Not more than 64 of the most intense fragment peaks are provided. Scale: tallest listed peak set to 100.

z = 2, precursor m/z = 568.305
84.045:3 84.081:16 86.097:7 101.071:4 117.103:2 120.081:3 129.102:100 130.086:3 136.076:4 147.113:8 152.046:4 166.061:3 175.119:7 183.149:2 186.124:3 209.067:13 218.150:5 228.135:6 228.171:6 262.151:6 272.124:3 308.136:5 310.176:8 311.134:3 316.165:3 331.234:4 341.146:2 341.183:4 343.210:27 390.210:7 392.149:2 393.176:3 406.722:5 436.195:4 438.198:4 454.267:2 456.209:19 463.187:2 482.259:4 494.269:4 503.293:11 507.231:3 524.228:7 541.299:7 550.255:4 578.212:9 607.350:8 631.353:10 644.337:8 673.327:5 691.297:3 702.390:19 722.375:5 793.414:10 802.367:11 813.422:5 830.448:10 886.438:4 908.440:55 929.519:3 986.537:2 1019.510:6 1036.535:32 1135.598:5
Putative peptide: VKDADLM[Dioxidation]IAK
Confidence: 0.90
Calculated mass: 1134.5955 Da
Protein match: Putative subtilase family protein (NCAV_0189, A0A2K5AP55)
Location: 1024-1033
Species: Candidatus Nitrosocaldus
Observed mass: 1134.595 Da
Residues whose order the peaks leave open: none
Peaks accounted for: immonium K-NH3 (84.08), immonium L/I (86.10), y1-H2O (129.10), y1-NH3 (130.09), y1 (147.11), y2 (218.15), b2 (228.17), y3 (331.23), internal-DLM[Dioxidation] (392.15), internal-ADLM[Dioxidation] (463.19), y4 (494.27), y5 (607.35), y6 (722.38), y7 (793.41), y8 (908.44), y9-NH3 (1019.51), y9 (1036.54), p (1135.60)

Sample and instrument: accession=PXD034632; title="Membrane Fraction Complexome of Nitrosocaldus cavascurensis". The sample derives from Candidatus Nitrosocaldus cavascurensis. Experimental condition: material: cell membrane fraction; medium: freshwater medium with 1 mM ammonium chloride and 1 mM pyruvate; setting: bioreactor batch culture at 68 °C, pH 7.0; extract: n-dodecyl-beta-D-maltoside solubilized membrane proteins, blue-native PAGE gel bands. Cleaved with trypsin. The instrument used was Q Exactive HF. Peaks come from MaxQuant's processed lists, in which most multiply charged fragments are given as 1+.